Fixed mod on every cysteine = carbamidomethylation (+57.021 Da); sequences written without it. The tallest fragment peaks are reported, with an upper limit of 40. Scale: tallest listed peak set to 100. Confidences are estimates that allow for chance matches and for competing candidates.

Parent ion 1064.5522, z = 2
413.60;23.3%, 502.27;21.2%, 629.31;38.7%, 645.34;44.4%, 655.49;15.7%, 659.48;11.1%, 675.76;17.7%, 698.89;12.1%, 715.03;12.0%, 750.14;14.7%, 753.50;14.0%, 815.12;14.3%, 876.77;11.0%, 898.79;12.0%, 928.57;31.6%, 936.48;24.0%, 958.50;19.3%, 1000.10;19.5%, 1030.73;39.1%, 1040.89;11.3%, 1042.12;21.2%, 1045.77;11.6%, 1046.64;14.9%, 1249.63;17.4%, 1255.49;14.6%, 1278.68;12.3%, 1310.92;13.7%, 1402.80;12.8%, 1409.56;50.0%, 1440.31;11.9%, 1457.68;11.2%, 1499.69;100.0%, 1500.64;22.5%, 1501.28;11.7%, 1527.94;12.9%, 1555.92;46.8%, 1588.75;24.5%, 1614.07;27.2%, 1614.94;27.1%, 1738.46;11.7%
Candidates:
* [+42.0106]-SVASKNPFALLNEAAAEPEK: fairly confident
Modified residues: acetylation on the N-terminus
Elemental formula: C94H150N24O32
Matched intensity: 40%
Bonds covered: 8 of 19
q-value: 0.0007
Neutral mass: 2127.090 Da
Order not fixed by the main ion series: V2-K5, A9-L11, N12-A15, E17-K20
Interpreted peaks: 502.27 y4 | 629.31 b6 | 958.50 y9 | 1000.10 y19 2+ | 1255.49 y12 | 1402.80 y13 | 1499.69 y14 | 1500.64 y14 iso1 | 1555.92 b15 | 1614.07 y15 | 1614.94 y15 iso1

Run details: Sample source (organism): Serendipita vermifera MAFF 305830. Sample details: method: 2D LC-MS/MS, LTQ Orbitrap. Digested with trypsin. Fragments were measured at unit resolution, so match them within 0.5 m/z.